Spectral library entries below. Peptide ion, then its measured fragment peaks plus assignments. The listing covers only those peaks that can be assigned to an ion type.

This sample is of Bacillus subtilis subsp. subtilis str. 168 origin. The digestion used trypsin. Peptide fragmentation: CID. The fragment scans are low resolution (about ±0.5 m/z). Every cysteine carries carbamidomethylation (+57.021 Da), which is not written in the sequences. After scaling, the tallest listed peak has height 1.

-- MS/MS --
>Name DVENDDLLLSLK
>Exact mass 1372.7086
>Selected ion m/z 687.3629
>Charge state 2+
m/z | Abundance | annotation
:-: | :-: | :-:
215.13 | 0.154 | b2+
260.22 | 0.116 | y2+
344.25 | 0.146 | b3+
347.25 | 0.803 | y3+
442.46 | 0.054 | y4-H2O+
458.34 | 0.096 | b4+
460.38 | 0.612 | y4+
571.53 | 0.189 | y10-H2O++
573.42 | 0.506 | y5+ or b5+
580.36 | 0.596 | y10++
629.84 | 0.106 | y11++
678.32 | 0.329 | parent-H2O++
784.41 | 0.076 | b7-NH3+
801.49 | 0.458 | y7+
896.48 | 0.063 | b8-H2O+
897.47 | 0.108 | b8-NH3+
914.63 | 0.302 | b8+
916.60 | 0.483 | y8+
1009.53 | 0.225 | b9-H2O+
1027.61 | 0.738 | b9+
1030.70 | 0.828 | y9+
1114.66 | 0.138 | b10+
1142.75 | 0.233 | y10-NH3+
1159.70 | 1.000 | y10+
1209.68 | 0.141 | b11-H2O+
Estimated probability: 0.99

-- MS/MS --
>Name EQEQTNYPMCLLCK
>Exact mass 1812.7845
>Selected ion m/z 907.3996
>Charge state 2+
m/z | Abundance | annotation
:-: | :-: | :-:
307.16 | 0.063 | y2+
420.29 | 0.075 | y3+
533.44 | 0.059 | y4+
598.25 | 0.125 | b5-H2O+
693.32 | 0.161 | y5+
694.44 | 0.043 | y5+ isotope
778.88 | 0.074 | y12++
875.36 | 0.552 | b7-H2O+
876.22 | 0.092 | b7-H2O+ isotope
893.44 | 0.108 | b7+
898.60 | 0.050 | parent-H2O++
921.47 | 1.000 | y7+
1084.58 | 0.496 | y8+
1198.71 | 0.211 | y9+
1299.74 | 0.178 | y10+
Estimated probability: 0.99

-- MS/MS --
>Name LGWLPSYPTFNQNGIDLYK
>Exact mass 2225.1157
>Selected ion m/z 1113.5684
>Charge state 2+
m/z | Abundance | annotation
:-: | :-: | :-:
423.34 | 0.016 | y3+
470.36 | 0.040 | b4+
538.32 | 0.038 | y4+
654.50 | 0.016 | b6+
705.57 | 0.080 | y12++
787.19 | 0.055 | y13++
789.51 | 0.108 | a7+
799.55 | 0.088 | b7-H2O+
800.59 | 0.025 | b7-H2O+ isotope
817.55 | 0.158 | b7+
818.55 | 0.057 | b7+ isotope
822.53 | 0.023 | y7+
879.26 | 1.000 | y15++
933.64 | 0.024 | y8-NH3+
935.74 | 0.293 | y16++
1057.20 | 0.022 | y18++
1064.75 | 0.127 | y9+
1065.81 | 0.025 | y9+ isotope
1211.80 | 0.037 | y10+
1409.84 | 0.873 | y12+
1410.88 | 0.528 | y12+ isotope
1572.89 | 0.088 | y13+
1573.96 | 0.049 | y13+ isotope
1659.98 | 0.040 | y14+
1660.86 | 0.025 | y14+ isotope
1670.97 | 0.022 | b15-H2O+
1689.01 | 0.052 | b15+
1689.84 | 0.018 | b15+ isotope
1739.02 | 0.023 | y15-H2O+
1739.91 | 0.044 | y15-NH3+
1740.95 | 0.026 | y15-NH3+ isotope
1756.96 | 0.627 | y15+
1757.95 | 0.351 | y15+ isotope
1803.92 | 0.021 | b16+
1805.02 | 0.020 | b16+ isotope
Estimated probability: 0.99

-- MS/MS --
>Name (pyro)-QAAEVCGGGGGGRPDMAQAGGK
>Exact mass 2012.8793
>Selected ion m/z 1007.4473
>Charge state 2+
m/z | Abundance | annotation
:-: | :-: | :-:
332.24 | 0.142 | y4+
383.06 | 0.096 | b4+
442.24 | 0.048 | y5-H2O+
443.28 | 0.076 | y5-NH3+
454.35 | 0.043 | a5+
482.18 | 0.094 | b5+
531.32 | 0.057 | y6+
658.64 | 0.088 | y15++
662.28 | 0.712 | y7+
663.33 | 0.091 | y7+ isotope
686.80 | 0.145 | y16++
767.13 | 0.210 | y17++
816.54 | 0.465 | y18++
874.44 | 0.466 | y9+
875.60 | 0.104 | y9+ isotope
880.91 | 0.092 | y19++
916.63 | 0.100 | y20++
1087.57 | 0.066 | y11+
1112.55 | 0.081 | a13+
1140.51 | 0.604 | b13+
1141.51 | 0.293 | b13+ isotope
1144.65 | 0.103 | y12+
1201.65 | 0.145 | y13+
1202.70 | 0.068 | y13+ isotope
1258.64 | 0.059 | y14+
1315.69 | 0.120 | y15+
1316.82 | 0.053 | y15+ isotope
1335.72 | 0.069 | b15-NH3+
1352.62 | 1.000 | b15+
1353.58 | 0.659 | b15+ isotope
1372.65 | 0.215 | y16+
1483.76 | 0.234 | b16+
1484.75 | 0.115 | b16+ isotope
1532.78 | 0.316 | y17+
1533.76 | 0.278 | y17+ isotope
1554.71 | 0.200 | b17+
1555.78 | 0.102 | b17+ isotope
1631.90 | 0.044 | y18+
1633.05 | 0.055 | y18+ isotope
1682.83 | 0.190 | b18+
1683.67 | 0.225 | b18+ isotope
1725.84 | 0.058 | a19+
1753.82 | 0.207 | b19+
1754.89 | 0.190 | b19+ isotope
1810.78 | 0.128 | b20+
1811.97 | 0.055 | b20+ isotope
1867.84 | 0.048 | b21+
Estimated probability: 0.99

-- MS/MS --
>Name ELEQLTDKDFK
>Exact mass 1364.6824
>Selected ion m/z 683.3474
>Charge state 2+
m/z | Abundance | annotation
:-: | :-: | :-:
243.12 | 0.028 | b2+
276.15 | 0.070 | y2-H2O+
294.10 | 0.252 | y2+
354.13 | 0.020 | b3-H2O+
409.21 | 0.040 | y3+
482.18 | 0.027 | b4-H2O+
497.78 | 0.034 | y8++
537.27 | 0.211 | y4+
538.29 | 0.018 | y4+ isotope
562.36 | 0.079 | y9++
595.41 | 0.039 | b5-H2O+
613.38 | 0.033 | b5+
652.33 | 0.056 | y5+
674.40 | 1.000 | parent-H2O++
753.45 | 0.109 | y6+
754.52 | 0.015 | y6+ isotope
811.39 | 0.030 | b7-H2O+
812.53 | 0.018 | b7-H2O+ isotope
829.47 | 0.051 | b7+
830.48 | 0.014 | b7+ isotope
866.53 | 0.062 | y7+
977.59 | 0.048 | y8-NH3+
994.57 | 0.052 | y8+
1054.52 | 0.219 | b9-H2O+
1072.57 | 0.472 | b9+
1073.62 | 0.091 | b9+ isotope
1123.64 | 0.040 | y9+
1201.65 | 0.029 | b10-H2O+
Estimated probability: 0.99

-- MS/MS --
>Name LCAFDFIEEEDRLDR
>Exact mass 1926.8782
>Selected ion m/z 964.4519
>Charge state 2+
m/z | Abundance | annotation
:-: | :-: | :-:
385.41 | 0.073 | y3-H2O+
541.39 | 0.241 | y4-H2O+
559.42 | 0.097 | y4+
589.41 | 0.042 | b5-H2O+
607.38 | 0.035 | b5+
652.40 | 0.082 | y10-H2O++
661.54 | 1.000 | y10++
785.50 | 0.058 | y6-H2O+
867.56 | 0.045 | b7+
914.62 | 0.052 | y7-H2O+
915.61 | 0.066 | y7-NH3+
916.60 | 0.049 | y7-NH3+ isotope
955.76 | 0.130 | parent-H2O++
1044.68 | 0.114 | y8-NH3+
1045.75 | 0.056 | y8-NH3+ isotope
1157.72 | 0.044 | y9-NH3+
1303.83 | 0.095 | y10-H2O+
1321.80 | 0.064 | y10+
1369.87 | 0.073 | b11+
1370.82 | 0.036 | b11+ isotope
1753.97 | 0.337 | b14+
1755.03 | 0.226 | b14+ isotope
Estimated probability: 0.90